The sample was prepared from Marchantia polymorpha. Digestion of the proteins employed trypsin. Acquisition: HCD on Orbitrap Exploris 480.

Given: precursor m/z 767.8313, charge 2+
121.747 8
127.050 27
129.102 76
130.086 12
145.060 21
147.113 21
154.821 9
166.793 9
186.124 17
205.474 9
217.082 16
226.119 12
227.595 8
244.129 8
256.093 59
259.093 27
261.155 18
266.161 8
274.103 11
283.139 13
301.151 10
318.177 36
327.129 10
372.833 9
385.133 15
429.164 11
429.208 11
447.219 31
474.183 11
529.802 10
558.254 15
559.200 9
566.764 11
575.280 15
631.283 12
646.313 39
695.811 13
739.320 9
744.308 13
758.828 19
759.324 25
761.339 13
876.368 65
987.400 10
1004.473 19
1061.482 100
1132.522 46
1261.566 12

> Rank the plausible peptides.
GSEEAGKDDAQEGNK, very high

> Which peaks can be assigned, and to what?
127.050: b2-H2O; 129.102: y1-H2O; 130.086: y1-NH3; 145.060: b2; 147.113: y1; 186.124: internal GK; 217.082: internal SE; 244.129: y2-NH3; 256.093: b3-H2O; 259.093: internal EE; 261.155: y2; 274.103: b3; 301.151: y3-NH3; 318.177: y3; 385.133: b4-H2O; 429.208: y4-H2O; 447.219: y4; 474.183: b5; 558.254: y5-NH3; 566.764: y11^2; 575.280: y5; 631.283: y12^2; 646.313: y6; 695.811: y13^2; 739.320: y14^2; 744.308: y7-NH3; 758.828: parent-H2O^2; 759.324: parent-NH3^2; 761.339: y7; 876.368: y8; 1061.482: y10; 1132.522: y11; 1261.566: y12

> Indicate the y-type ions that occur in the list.
y1, y2, y3, y4, y5, y6, y7, y8, y10, y11, y12, y13 and y14.

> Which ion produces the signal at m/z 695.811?
For m/z 695.811, the assignment is y13^2: the last 13 residues (EEAGKDDAQEGNK), charge 2+.

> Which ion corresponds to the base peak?
m/z 1061.482 corresponds to y10, i.e. the last 10 residues (GKDDAQEGNK), charge 1+.

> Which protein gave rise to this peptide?
Tudor domain-containing protein (Mp_3g13850, A0AAF6B0I9), residues 1310 to 1324; it is shared, with other genes numbering 1.